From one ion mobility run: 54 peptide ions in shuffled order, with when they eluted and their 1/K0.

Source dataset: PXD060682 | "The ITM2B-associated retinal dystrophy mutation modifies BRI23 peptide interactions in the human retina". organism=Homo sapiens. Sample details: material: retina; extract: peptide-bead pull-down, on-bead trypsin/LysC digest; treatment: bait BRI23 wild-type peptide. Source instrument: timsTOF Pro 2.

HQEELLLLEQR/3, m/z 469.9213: 28.0 min, 1/K0 0.772
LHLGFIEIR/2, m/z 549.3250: 35.7 min, 1/K0 0.912
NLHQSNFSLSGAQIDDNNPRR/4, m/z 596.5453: 19.5 min, 1/K0 0.904
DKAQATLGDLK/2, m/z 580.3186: 14.2 min, 1/K0 0.908
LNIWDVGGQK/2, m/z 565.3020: 30.7 min, 1/K0 0.886
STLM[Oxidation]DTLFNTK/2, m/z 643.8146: 37.2 min, 1/K0 0.948
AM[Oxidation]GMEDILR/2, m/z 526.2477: 29.8 min, 1/K0 0.851
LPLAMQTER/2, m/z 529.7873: 19.5 min, 1/K0 0.889
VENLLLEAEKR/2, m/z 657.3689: 25.6 min, 1/K0 0.990
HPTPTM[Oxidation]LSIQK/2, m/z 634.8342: 13.4 min, 1/K0 0.937
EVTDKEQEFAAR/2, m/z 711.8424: 10.7 min, 1/K0 1.013
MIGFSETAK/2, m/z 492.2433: 18.9 min, 1/K0 0.853
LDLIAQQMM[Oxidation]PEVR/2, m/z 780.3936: 35.7 min, 1/K0 1.030
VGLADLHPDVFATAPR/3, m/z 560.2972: 33.7 min, 1/K0 0.904
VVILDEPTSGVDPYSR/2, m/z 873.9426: 29.0 min, 1/K0 1.138
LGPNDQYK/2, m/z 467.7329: 9.3 min, 1/K0 0.810
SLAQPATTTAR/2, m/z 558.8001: 9.1 min, 1/K0 0.862
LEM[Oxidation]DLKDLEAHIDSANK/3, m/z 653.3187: 34.5 min, 1/K0 0.887
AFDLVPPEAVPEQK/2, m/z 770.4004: 32.6 min, 1/K0 1.029
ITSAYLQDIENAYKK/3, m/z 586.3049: 32.7 min, 1/K0 0.857
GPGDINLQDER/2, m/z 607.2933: 16.0 min, 1/K0 0.919
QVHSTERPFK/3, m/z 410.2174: 6.3 min, 1/K0 0.750
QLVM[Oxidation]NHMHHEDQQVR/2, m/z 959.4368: 6.5 min, 1/K0 1.122
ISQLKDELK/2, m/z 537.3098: 12.8 min, 1/K0 0.910
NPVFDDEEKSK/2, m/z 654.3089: 10.4 min, 1/K0 0.960
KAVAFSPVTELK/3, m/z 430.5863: 23.2 min, 1/K0 0.763
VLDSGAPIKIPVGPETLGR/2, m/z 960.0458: 33.3 min, 1/K0 1.226
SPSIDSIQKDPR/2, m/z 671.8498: 12.7 min, 1/K0 0.991
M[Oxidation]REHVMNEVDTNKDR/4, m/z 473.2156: 6.8 min, 1/K0 0.783
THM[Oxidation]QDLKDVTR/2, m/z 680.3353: 10.7 min, 1/K0 1.010
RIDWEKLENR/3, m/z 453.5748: 20.9 min, 1/K0 0.758
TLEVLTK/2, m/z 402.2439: 16.8 min, 1/K0 0.759
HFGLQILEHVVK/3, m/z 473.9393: 33.5 min, 1/K0 0.804
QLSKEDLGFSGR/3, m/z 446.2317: 16.9 min, 1/K0 0.800
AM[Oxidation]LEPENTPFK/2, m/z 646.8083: 20.2 min, 1/K0 0.944
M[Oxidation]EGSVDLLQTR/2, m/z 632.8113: 21.3 min, 1/K0 0.950
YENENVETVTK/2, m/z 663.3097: 10.9 min, 1/K0 0.951
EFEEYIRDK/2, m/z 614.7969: 17.6 min, 1/K0 0.930
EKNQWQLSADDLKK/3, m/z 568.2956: 19.4 min, 1/K0 0.851
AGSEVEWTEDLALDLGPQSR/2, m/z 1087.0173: 40.1 min, 1/K0 1.228
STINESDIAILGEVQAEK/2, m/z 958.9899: 35.3 min, 1/K0 1.177
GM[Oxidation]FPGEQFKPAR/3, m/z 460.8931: 22.0 min, 1/K0 0.786
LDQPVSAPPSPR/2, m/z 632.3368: 14.1 min, 1/K0 0.929
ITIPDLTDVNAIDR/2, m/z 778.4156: 36.9 min, 1/K0 1.055
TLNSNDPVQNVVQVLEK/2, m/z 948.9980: 39.7 min, 1/K0 1.134
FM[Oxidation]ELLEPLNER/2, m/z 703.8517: 36.6 min, 1/K0 0.991
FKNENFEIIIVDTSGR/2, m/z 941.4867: 34.6 min, 1/K0 1.159
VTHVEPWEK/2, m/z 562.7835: 13.2 min, 1/K0 0.902
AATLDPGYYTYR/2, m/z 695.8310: 24.0 min, 1/K0 1.012
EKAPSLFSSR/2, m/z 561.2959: 16.2 min, 1/K0 0.904
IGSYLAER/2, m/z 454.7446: 14.5 min, 1/K0 0.816
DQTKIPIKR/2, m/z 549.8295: 8.9 min, 1/K0 0.871
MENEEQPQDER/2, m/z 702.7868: 6.5 min, 1/K0 0.948
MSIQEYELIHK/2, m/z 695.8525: 25.2 min, 1/K0 1.008